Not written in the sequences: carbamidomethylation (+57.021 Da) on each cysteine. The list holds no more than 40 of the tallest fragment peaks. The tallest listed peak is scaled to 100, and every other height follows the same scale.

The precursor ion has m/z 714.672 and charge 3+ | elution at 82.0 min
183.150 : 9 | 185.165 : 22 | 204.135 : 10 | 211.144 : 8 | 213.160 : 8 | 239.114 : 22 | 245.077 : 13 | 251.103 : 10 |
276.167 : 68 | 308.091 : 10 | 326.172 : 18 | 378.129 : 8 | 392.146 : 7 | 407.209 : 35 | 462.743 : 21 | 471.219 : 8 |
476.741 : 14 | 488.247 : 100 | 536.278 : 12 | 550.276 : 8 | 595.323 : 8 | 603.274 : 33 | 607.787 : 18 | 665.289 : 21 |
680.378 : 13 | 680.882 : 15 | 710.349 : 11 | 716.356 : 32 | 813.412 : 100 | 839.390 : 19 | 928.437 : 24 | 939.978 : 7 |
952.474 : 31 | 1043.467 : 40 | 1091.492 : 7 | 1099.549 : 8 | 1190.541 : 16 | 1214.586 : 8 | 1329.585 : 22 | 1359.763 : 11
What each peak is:
276.167: y2
488.247: y4
603.274: y5
716.356: y6
813.412: y7
407.209: y7 2+
928.437: y8
1043.467: y9
1190.541: y10
239.114: b2
595.323: b5
710.349: b6
839.390: b7
952.474: b8
476.741: b8 2+
1099.549: b9
550.276: b9 2+
607.787: b10 2+
1329.585: b11
471.219: y4-NH3
183.150: internal PL-CO
211.144: internal PL
245.077: internal DE
326.172: internal DPL
378.129: internal FDD
Ranking:
1) THDKIDELFDDPLDPDTR (confident, 99%)
Modifications: none
Calculated mass: 2140.9913 Da
Matched intensity: 78%
Residues whose order the peaks leave open: T1-H2, D3-I5, P15-D16, T17-R18

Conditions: The sample: organism: Ixodes scapularis; material: saliva. The peptides result from digestion with trypsin. The mass spectrometer used for acquisition was Q Exactive.